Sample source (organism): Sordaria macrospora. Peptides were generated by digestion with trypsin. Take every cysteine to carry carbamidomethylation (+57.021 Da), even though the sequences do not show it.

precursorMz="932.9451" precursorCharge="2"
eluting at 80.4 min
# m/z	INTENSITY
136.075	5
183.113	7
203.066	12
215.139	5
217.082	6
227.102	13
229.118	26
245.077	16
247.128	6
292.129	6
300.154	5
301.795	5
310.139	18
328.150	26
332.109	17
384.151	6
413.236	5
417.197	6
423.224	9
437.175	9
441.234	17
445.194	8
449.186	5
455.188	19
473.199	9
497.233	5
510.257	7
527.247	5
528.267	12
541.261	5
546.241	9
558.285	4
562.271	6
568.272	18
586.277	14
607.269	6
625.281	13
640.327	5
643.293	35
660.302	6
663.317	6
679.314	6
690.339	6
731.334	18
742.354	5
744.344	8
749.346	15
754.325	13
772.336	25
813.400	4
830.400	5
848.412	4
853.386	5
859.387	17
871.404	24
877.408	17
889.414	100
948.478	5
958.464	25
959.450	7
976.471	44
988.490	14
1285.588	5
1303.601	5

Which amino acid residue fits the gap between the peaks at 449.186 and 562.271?
The gap comes to 113.085. The residue that fits is leucine or isoleucine (L/I), residue mass 113.084.

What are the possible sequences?
- AGGTADLYQVPETLSDEV (confidence 99%)

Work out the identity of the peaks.
136.075 is imm(Y), 203.066 is int(SD), 215.139 is int(TL), 217.082 is int(DE-28), 227.102 is int(PE), 229.118 is y2-18, 245.077 is int(DE), 247.128 is y2, 292.129 is int(YQ), 300.154 is int(ADL), 310.139 is int(PET-18), 328.150 is int(PET), 332.109 is int(SDE), 417.197 is int(TLSD), 441.234 is int(PETL), 445.194 is int(LSDE), 449.186 is y4, 455.188 is b6-18, 473.199 is b6, 528.267 is int(PETLS), 558.285 is a7, 562.271 is y5, 568.272 is b7-18, 586.277 is b7, 643.293 is int(PETLSD), 663.317 is y6, 731.334 is b8-18, 749.346 is b8, 859.387 is b9-18, 871.404 is y8-18, 877.408 is b9, 889.414 is y8, 948.478 is a10, 958.464 is b10-18, 959.450 is b10-17, 976.471 is b10, 988.490 is y9, 1285.588 is b13-18, 1303.601 is b13

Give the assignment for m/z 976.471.
The signal at m/z 976.471 corresponds to b10, namely the first 10 residues (AGGTADLYQV), charge 1+.

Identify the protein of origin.
Flavodoxin-like domain-containing protein (SMACR_00501, A0A8S8ZX84), residues 30 to 47.

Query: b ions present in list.
b6, b7, b8, b9, b10 and b13.